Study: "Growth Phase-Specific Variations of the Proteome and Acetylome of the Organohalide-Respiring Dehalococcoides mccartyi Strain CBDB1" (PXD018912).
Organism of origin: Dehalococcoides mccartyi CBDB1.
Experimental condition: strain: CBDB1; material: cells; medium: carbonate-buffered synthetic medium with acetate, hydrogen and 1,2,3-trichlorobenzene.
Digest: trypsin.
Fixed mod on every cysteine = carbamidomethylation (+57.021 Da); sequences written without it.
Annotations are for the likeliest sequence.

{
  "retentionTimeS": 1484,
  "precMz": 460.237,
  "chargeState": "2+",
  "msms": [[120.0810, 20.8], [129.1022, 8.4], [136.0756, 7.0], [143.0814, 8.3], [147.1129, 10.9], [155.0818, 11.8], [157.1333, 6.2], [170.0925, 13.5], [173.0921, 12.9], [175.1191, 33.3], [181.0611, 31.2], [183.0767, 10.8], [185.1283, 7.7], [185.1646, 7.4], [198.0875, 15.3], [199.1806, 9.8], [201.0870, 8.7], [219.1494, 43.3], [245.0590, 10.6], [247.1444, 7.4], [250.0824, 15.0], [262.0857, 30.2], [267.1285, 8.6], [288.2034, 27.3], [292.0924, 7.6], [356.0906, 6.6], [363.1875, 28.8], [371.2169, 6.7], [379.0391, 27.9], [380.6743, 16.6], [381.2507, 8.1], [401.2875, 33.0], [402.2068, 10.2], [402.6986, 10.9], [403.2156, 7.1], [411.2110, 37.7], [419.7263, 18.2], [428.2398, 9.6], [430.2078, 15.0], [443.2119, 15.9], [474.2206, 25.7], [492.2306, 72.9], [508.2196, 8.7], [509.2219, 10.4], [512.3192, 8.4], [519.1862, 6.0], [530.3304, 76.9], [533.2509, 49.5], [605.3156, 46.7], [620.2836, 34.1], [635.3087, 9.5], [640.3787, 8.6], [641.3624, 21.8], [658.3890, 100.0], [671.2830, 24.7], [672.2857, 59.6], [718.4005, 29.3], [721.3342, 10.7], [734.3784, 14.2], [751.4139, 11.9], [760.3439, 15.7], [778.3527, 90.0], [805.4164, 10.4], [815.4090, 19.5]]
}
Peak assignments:
175.1191,y1
288.2034,y2
401.2875,y3
530.3304,y4
658.3890,y5
805.4164,y6
403.2156,y6++
262.0857,b2
519.1862,b4
512.3192,y4-H2O
640.3787,y5-H2O
641.3624,y5-NH3
371.2169,y6-CH4SO++
198.0875,b2-CH4SO
245.0590,b2-NH3
428.2398,precursor-CH4SO++
Match: NM(ox)QEILR (99%)
Modifications: oxidation on M2 | Molecular formula: C37H66N12O13S | Theoretical neutral mass: 918.4593 Da | Share of listed intensity explained: 29% | Bonds covered: 6 of 6 | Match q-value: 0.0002 | Protein: Peroxiredoxin (cbdbA1669, A0A916KNC7) | Observed mass: 918.459 Da